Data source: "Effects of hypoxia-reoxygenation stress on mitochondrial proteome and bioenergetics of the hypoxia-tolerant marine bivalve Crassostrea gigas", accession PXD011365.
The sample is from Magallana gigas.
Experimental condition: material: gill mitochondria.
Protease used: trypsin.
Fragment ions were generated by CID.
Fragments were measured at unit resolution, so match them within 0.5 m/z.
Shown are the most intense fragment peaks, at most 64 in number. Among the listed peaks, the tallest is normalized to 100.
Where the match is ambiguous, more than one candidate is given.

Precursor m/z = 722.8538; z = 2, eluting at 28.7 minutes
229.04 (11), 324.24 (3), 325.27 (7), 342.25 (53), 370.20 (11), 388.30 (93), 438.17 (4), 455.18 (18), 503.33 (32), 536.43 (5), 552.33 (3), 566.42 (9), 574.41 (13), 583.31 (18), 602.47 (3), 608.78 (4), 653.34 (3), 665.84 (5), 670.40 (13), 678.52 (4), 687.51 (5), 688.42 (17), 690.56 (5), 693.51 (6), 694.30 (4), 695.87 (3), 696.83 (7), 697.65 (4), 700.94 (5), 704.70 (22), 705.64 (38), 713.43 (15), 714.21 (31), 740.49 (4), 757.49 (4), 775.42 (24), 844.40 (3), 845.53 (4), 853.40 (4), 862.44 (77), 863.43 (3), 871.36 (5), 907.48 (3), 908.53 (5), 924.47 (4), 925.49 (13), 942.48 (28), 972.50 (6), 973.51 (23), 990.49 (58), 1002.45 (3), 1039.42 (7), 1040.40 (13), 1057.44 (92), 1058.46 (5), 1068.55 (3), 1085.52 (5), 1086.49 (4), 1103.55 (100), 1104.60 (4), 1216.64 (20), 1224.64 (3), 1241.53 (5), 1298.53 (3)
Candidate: NNILQSSNADPSGK
How sure: 99%
Monoisotopic mass: 1443.6954 Da | Mass error: -1.6 ppm | Bond coverage: 12 of 13
Peak labels:
229.04 → b2
324.24 → b3-18
325.27 → b3-17
342.25 → b3
370.20 → y4-18
388.30 → y4
455.18 → b4
503.33 → y5
552.33 → y11(2+)
566.42 → b5-17
574.41 → y6
583.31 → b5
653.34 → b6-17
665.84 → y13(2+)
670.40 → b6
688.42 → y7
714.21 → prec-18(2+)
740.49 → b7-17
775.42 → y8
844.40 → y9-18
853.40 → b8-18
862.44 → y9
863.43 → y9+i
871.36 → b8
924.47 → b9-18
925.49 → b9-17
942.48 → b9
972.50 → y10-18
973.51 → y10-17
990.49 → y10
1039.42 → b10-18
1057.44 → b10
1058.46 → b10+i
1085.52 → y11-18
1103.55 → y11
1104.60 → y11+i
1216.64 → y12
1224.64 → b12-17
1241.53 → b12
1298.53 → b13